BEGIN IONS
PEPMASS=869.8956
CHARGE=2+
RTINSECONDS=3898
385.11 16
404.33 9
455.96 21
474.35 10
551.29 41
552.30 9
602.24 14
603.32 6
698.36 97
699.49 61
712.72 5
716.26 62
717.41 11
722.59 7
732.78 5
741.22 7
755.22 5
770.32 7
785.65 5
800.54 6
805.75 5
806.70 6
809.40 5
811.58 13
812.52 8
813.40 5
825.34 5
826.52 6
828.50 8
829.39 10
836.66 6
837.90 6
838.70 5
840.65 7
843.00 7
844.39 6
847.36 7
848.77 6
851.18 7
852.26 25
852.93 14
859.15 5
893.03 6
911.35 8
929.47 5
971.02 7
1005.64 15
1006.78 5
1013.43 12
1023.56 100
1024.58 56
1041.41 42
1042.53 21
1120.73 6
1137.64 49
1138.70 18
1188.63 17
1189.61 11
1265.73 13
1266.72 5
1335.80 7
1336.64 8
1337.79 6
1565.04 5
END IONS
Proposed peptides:
1. (-17.03)-QM(+15.99)GSAQNPDIFFQTR	very high
Theoretical neutral mass: 1737.7781 Da
Error: -0.8 ppm
Intensity explained: 68%
Bond coverage: 8 of 14
From protein: Pyruvate:ferredoxin oxidoreductase (SAMN02745229_01393, A0A1M5XY24)
Location: 215-229
Protein's organism: Butyrivibrio fibrisolvens
Marked peaks: 1023.56: y8+; 698.36: y5+; 716.26: b7+; 1024.58: y8+ 13C; 1137.64: y9+; 1041.41: b10+; 551.29: y4+; 1042.53: b10+ 13C; 1138.70: y9+ 13C; 1188.63: b11+; 385.11: b4-H2O+; 1005.64: y8-H2O+; 602.24: b6+; 811.58: y6+; 1265.73: y10+; 1013.43: a10+; 1189.61: b11+ 13C; 717.41: b7+ 13C; 474.35: b5+; 552.30: y4+ 13C; 404.33: y3+; 812.52: y6+ 13C; 1336.64: y11+; 911.35: b9-NH3+; 603.32: b6+ 13C; 1337.79: y11+ 13C; 1006.78: y8-H2O+ 13C; 1266.72: y10+ 13C

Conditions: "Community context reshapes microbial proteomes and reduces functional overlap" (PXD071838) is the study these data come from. Seven gut bacterial species were grown in YCFA medium with wheat straw fiber or fructose as single cultures, pairwise cultures and four-member consortia to test how community partners reshape each species' proteome. Cell pellets and culture supernatants were profiled by GeLC-MS/MS or fractionated shotgun proteomics. Enzymatic digestion was performed using trypsin. Fragmentation technique: CID. Fragment masses are of low resolution, good to about 0.5 m/z.